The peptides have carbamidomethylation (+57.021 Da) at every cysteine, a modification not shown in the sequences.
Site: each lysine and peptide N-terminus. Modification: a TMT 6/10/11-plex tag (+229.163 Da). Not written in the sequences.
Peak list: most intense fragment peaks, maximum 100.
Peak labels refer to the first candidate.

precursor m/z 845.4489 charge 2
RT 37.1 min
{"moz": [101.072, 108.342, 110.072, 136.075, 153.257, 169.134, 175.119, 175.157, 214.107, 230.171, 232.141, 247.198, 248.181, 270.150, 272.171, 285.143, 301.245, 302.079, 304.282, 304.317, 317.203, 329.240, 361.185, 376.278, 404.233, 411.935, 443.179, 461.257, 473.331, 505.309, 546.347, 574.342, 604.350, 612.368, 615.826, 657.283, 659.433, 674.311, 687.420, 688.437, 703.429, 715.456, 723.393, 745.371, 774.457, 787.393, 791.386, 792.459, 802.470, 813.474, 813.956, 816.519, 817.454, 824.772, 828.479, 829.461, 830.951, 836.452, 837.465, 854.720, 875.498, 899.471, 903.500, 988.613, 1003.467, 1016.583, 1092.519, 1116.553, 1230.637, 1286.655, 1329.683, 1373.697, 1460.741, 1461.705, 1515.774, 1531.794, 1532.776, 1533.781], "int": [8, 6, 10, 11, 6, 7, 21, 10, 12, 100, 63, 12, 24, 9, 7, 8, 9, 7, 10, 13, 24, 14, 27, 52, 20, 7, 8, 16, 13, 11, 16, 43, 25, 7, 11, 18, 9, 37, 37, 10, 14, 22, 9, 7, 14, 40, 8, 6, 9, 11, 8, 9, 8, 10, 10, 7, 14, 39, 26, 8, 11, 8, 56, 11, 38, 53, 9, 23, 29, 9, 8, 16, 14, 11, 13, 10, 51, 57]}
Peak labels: y1 +R (175.119), y2 +G (232.141), y3 +E (361.185), y6 +PSE (674.311), y7 +L (787.393), y9 +SE (1003.467), y10 +I (1116.553), y12 +GL (1286.655), y13 +S (1373.697), b1 +S (317.203), b2 +S (404.233), b3 +G (461.257), b4 +L (574.342), b5 +I (687.420), b6 +S (774.457), b7 +E (903.500), b8 +L (1016.583), b13 (1515.774), y6-17 (657.283), a4 (546.347), a5 (659.433), internal PSEE (443.179), cleaved tag (230.171)
ID: SSGLISELPSEEGR (prob. 0.99)
Modified residues: only the fixed ones; Formula: C68[13C]4H121N18[15N]O27; Monoisotopic mass: 1688.8784 Da; Mass error: +2.9 ppm; Neutral mass: 1688.883 Da

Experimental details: Source species: Rattus norvegicus. The sample: material: adenohypophysis; multiplexed conditions: negative control and GnRH (gonadorelin) treated. The protein sample was treated with trypsin for digestion. Instrument: Q Exactive HF (fragmentation by HCD).